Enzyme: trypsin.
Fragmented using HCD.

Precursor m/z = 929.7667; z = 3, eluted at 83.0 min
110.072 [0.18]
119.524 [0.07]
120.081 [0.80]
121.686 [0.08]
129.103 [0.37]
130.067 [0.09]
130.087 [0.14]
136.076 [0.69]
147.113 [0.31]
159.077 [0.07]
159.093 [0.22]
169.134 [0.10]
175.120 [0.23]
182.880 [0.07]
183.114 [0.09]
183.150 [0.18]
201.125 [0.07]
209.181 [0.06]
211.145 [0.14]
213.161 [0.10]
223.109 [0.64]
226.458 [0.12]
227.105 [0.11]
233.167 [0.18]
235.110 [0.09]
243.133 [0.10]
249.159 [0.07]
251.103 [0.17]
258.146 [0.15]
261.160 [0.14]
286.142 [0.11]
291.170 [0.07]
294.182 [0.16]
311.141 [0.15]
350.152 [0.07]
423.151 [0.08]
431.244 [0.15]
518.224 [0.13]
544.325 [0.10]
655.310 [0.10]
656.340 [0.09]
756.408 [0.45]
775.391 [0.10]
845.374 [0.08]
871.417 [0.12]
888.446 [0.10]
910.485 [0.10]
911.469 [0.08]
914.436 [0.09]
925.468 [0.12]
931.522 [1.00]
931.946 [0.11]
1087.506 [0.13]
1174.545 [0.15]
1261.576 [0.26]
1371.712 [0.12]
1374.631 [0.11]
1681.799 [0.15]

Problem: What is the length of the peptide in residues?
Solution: 24 residues long.

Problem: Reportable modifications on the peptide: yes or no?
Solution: No modification to report.

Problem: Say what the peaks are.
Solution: imm. H at 110.072 | imm. F at 120.081 | y1-H2O at 129.103 | y1-NH3 at 130.087 | imm. Y at 136.076 | y1 at 147.113 | int LS-H2O at 183.114 | int LS at 201.125 | a2 at 223.109 | int FL-CO at 233.167 | b2 at 251.103 | int LGS at 258.146 | int FL at 261.160 | int DGL at 286.142 | y2 at 294.182 | int YF at 311.141 | b4 at 423.151 | y3 at 431.244 | b5-H2O at 518.224 | y4 at 544.325 | y6 at 756.408 | y7 at 871.417 | y9 at 1087.506 | y10 at 1174.545 | y11 at 1261.576 | y12 at 1374.631 | y15 at 1681.799

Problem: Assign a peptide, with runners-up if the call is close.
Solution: SYDGLYFFLGSYLSSSEDPDIHFK
P(correct): 0.99